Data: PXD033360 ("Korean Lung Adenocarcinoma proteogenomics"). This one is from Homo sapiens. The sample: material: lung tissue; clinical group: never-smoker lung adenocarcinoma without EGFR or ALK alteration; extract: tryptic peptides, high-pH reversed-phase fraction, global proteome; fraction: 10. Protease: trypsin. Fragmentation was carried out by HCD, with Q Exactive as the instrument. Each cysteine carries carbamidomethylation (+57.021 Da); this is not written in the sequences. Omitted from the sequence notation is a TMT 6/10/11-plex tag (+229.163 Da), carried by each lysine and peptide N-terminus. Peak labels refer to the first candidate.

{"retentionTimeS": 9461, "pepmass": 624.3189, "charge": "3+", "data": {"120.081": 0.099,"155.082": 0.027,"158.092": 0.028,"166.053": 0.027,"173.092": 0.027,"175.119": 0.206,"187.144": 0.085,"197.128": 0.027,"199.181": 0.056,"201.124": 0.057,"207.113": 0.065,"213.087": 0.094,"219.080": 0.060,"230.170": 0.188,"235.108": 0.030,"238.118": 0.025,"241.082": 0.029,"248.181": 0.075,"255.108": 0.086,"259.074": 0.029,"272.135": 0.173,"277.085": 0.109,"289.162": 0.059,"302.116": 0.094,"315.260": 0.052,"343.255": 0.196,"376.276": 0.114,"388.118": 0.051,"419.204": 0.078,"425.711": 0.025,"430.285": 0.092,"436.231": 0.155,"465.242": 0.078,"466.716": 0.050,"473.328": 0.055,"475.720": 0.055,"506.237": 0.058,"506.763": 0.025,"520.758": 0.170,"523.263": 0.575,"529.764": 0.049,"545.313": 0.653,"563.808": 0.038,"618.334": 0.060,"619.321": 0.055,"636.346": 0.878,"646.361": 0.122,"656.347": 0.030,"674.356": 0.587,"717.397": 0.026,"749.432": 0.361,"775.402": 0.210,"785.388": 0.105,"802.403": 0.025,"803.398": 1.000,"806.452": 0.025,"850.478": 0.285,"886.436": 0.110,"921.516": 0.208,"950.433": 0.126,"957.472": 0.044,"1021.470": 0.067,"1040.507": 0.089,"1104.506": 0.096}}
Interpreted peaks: y1 +R at 175.119; y2 +N at 289.162; y3 +F at 436.231; y4 +S at 523.263; y5 +L at 636.346; y6 +I at 749.432; y7 +T at 850.478; y8 +A at 921.516; b1 +L at 343.255; b2 +S at 430.285; b3 +D at 545.313; b4 +E at 674.356; b5 +E at 803.398; b6 +M[+15.9949] at 950.433; b7 +A at 1021.470; y1-NH3 at 158.092; y2-NH3 at 272.135; y3-NH3 at 419.204; y4-NH3 at 506.237; y5-H2O at 618.334; y5-NH3 at 619.321; b4-H2O at 656.347; b5-H2O at 785.388; b6-CH4SO at 886.436; b7-CH4SO at 957.472; b8-H2O at 1104.506; a1 at 315.260; a4 at 646.361; a5 at 775.402; int(AT-H2O) at 155.082; int(AT) at 173.092; int(LS) at 201.124; int(SF-CO) at 207.113; int(M[+15.9949]A) at 219.080; int(SF) at 235.108; int(EM[+15.9949]-H2O) at 259.074; int(EM[+15.9949]) at 277.085; imm. F at 120.081; cleaved tag at 230.170
Proposed sequence: LSDEEM[+15.9949]ATILSFNR
Confidence: almost certain
Also possible: none
Chemical formula: C77[13C]4H132N19[15N]O28S | Calculated monoisotopic mass: 1869.9345 Da | Precursor mass error: +0.2 ppm | Intensity explained: 83% | Bond coverage: 13 of 13 | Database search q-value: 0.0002 | Measured neutral mass: 1869.935 Da | Stretches of unproven order: none